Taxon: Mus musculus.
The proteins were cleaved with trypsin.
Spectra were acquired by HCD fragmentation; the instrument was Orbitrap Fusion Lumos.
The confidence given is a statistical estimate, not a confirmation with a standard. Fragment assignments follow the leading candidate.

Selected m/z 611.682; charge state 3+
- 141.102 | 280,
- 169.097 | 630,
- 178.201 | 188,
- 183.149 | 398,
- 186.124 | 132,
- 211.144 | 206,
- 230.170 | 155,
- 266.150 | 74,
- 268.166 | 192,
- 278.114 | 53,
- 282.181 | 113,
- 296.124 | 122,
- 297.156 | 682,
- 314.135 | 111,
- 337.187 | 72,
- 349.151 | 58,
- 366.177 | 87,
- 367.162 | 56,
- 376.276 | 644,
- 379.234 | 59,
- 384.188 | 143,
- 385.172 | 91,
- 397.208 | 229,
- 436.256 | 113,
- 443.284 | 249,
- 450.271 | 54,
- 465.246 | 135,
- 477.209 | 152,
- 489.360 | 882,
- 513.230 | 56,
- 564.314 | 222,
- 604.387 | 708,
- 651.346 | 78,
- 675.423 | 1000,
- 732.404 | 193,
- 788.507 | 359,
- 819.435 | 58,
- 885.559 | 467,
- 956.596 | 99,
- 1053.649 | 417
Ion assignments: 675.423 = y4+, 489.360 = y2+, 604.387 = y3+, 297.156 = internal PAQ, 376.276 = y1+, 169.097 = internal PA, 885.559 = y6+, 1053.649 = y8+, 183.149 = internal PL-CO, 788.507 = y5+, 141.102 = internal PA-CO, 443.284 = y6++, 397.208 = internal PLAD, 564.314 = internal PAQPAV, 211.144 = internal PL, 268.166 = internal PAV, 230.170 = whole tag, 384.188 = internal SPAQ, 465.246 = internal PAQPA, 296.124 = b3-H2O+, 282.181 = internal APL, 436.256 = internal PAVPA, 314.135 = b3+, 956.596 = y7+, 385.172 = b4+, 266.150 = internal PAP, 379.234 = internal PAPL, 513.230 = b5+, 367.162 = b4-H2O+, 450.271 = internal PAPLA
Candidates:
#1 (ac)-SSPAQPAVPAPLADLK(tmt) [very strong]
Explained intensity: 89%; Cleavages seen: 11 of 15; Protein match: Aldehyde dehydrogenase 1A1 (Aldh1a1, P24549); Location: 2-17